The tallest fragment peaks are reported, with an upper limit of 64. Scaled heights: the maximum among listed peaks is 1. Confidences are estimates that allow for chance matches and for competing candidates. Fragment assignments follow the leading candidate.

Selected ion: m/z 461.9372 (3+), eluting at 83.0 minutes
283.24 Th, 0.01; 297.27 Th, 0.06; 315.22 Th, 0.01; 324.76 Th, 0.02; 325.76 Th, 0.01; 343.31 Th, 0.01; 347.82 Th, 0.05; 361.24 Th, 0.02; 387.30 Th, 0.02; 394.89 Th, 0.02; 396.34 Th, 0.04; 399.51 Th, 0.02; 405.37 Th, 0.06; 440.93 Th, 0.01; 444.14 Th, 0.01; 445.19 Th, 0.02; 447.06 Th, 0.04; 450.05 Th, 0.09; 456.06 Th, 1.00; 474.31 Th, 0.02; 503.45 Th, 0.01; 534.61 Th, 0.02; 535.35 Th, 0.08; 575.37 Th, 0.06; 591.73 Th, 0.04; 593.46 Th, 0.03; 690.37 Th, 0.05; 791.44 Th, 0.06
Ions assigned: 690.37 = y5 | 791.44 = y6 | 593.46 = b3 | 297.27 = b3(2+) | 405.37 = b5(2+)
Candidate sequences:
1. [TMT6plex]-ILHTDTIWR	99%
Formula: C61[13C]4H103N16[15N]O16
Precursor mass error: +1.8 ppm
Share of listed intensity explained: 14%
Bond coverage: 3 of 8
Observed mass: 1382.790 Da
Order taken from the database: I1-H3, T6-R9

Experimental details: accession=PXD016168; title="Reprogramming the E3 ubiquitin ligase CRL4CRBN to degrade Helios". The sample derives from Homo sapiens. The sample: run type: fraction series; strain: Jurkat; material: cells; health: T-cell acute lymphoblastic leukemia cell line; time: 4 hours; tmt channels: vehicle (DMSO) x3, ALV1 1 µM, ALV2 1 µM; fraction: 8. Digestion enzyme: trypsin. Acquisition details: instrument Orbitrap Fusion Lumos, fragmentation CID. Low-resolution MS/MS; allow 0.5 m/z on fragment masses.